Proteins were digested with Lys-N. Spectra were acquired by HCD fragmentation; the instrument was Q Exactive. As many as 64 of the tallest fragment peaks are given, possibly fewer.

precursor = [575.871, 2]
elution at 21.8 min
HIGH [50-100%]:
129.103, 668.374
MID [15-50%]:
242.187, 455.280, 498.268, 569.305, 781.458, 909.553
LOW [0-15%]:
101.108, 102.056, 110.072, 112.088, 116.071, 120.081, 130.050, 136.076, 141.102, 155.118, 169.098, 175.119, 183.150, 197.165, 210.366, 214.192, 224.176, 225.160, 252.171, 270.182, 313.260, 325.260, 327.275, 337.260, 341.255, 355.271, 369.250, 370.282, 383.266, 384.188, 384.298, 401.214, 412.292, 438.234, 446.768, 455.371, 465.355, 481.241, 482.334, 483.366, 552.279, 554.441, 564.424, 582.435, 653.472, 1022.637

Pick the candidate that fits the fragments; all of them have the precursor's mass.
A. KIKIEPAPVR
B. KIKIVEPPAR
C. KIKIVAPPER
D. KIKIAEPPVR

Candidate C.

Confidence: high
Fragment assignments:
a1+: 101.108
imm(E): 102.056
imm(R-NH3): 112.088
internal AP-CO: 141.102
internal AP: 169.098
y1+: 175.119
a2+: 214.192
b2-H2O+: 224.176
b2-NH3+: 225.160
b2+: 242.187
internal KIV: 341.255
internal IKI: 355.271
b3+: 370.282
y3-NH3+: 384.188
y3+: 401.214
internal KIVA: 412.292
y8-NH3++: 446.768
y8++: 455.280
a4+: 455.371
b4-H2O+: 465.355
y4-NH3+: 481.241
b4+: 483.366
y4+: 498.268
y5-NH3+: 552.279
a5+: 554.441
b5-H2O+: 564.424
y5+: 569.305
b5+: 582.435
b6+: 653.472
y6+: 668.374
y7+: 781.458
y8+: 909.553
y9+: 1022.637